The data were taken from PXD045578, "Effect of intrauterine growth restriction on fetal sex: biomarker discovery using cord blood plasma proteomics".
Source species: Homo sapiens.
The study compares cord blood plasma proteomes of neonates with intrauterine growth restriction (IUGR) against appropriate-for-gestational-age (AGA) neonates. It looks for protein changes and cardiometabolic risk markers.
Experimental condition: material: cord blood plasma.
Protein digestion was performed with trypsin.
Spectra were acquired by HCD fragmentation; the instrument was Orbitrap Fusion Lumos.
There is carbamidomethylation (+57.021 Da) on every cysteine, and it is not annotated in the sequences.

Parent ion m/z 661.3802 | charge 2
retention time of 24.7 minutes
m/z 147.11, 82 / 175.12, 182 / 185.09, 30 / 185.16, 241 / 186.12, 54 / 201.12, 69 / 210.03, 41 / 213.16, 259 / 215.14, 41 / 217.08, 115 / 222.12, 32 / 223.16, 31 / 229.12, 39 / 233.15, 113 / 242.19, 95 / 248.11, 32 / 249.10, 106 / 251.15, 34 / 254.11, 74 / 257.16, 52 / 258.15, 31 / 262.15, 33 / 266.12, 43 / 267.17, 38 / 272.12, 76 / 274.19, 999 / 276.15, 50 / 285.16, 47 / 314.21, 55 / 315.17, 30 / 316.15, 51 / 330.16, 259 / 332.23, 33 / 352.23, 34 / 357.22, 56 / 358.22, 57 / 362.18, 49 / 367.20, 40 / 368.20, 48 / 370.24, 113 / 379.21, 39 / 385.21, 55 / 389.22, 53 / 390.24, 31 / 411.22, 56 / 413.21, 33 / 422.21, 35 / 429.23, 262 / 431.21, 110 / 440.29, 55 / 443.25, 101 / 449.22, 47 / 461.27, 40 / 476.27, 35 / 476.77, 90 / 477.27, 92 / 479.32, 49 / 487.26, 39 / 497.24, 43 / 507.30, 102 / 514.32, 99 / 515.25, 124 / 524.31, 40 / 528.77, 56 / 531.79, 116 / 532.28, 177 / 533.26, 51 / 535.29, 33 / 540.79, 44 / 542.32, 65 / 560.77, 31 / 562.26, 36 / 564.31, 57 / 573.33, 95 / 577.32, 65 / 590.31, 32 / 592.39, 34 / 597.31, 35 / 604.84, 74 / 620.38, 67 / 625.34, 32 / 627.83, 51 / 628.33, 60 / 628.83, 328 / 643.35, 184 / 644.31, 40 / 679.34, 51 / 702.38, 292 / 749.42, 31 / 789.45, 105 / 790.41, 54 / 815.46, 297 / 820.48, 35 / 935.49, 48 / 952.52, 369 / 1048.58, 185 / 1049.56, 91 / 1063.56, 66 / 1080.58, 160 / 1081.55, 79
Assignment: LKQHIEAIDVR [confident]
Chemical formula: C58H100N18O17; Error: -4.2 ppm; Explained intensity: 44%; Cleavages seen: 8 of 10; Organism: Homo sapiens
Interpreted peaks:
| m/z | ion |
|---|---|
| 175.12 | y1 |
| 201.12 | int(ID-CO) |
| 229.12 | int(ID) |
| 242.19 | b2 |
| 257.16 | y2-NH3 |
| 266.12 | int(QH) |
| 274.19 | y2 |
| 352.23 | b3-H2O |
| 370.24 | b3 |
| 379.21 | int(QHI) |
| 476.77 | y8²⁺ |
| 477.27 | y8²⁺ M+1 |
| 507.30 | b4 |
| 531.79 | y9-H2O²⁺ |
| 532.28 | y9-NH3²⁺ |
| 540.79 | y9²⁺ |
| 573.33 | y5 |
| 592.39 | a5 |
| 604.84 | y10²⁺ |
| 620.38 | b5 |
| 702.38 | y6 |
| 749.42 | b6 |
| 815.46 | y7 |
| 935.49 | y8-NH3 |
| 952.52 | y8 |
| 1048.58 | b9 |
| 1063.56 | y9-NH3 |
| 1080.58 | y9 |